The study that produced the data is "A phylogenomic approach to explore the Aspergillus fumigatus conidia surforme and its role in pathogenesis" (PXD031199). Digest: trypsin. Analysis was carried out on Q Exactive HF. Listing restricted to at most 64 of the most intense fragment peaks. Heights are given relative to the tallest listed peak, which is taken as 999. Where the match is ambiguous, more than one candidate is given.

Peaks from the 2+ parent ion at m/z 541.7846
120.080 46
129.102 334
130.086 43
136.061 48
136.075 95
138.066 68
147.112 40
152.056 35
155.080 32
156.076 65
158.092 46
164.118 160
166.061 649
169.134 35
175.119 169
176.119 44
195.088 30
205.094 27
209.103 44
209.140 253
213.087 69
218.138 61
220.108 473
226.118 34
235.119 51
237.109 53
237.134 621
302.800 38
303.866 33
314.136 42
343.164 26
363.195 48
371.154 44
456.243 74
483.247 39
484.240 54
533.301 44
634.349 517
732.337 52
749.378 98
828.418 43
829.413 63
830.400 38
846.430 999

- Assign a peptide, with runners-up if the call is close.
  VHPDTGISTR
Confidence: confident
Next best: none

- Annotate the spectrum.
  - y8, 846.43
- b2, 237.13
- y6, 634.35
- a2, 209.14
- y1, 175.12
- y7, 749.38
- PD internal, 213.09
- PDTGI internal, 484.24
- HP internal, 235.12
- y3, 363.20
- y1-NH3, 158.09
- y5, 533.30
- PDTG internal, 371.15
- y8-H2O, 828.42
- PDT internal, 314.14
- y9-H2O^2, 483.25

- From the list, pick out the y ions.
  y1, y3, y5, y6, y7 and y8.

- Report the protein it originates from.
  Histone H2B (htb1, Q4WWC5, Aspergillus fumigatus), residues 62 to 71 (other genes whose proteins hold it: 1).

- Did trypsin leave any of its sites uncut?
  None were missed.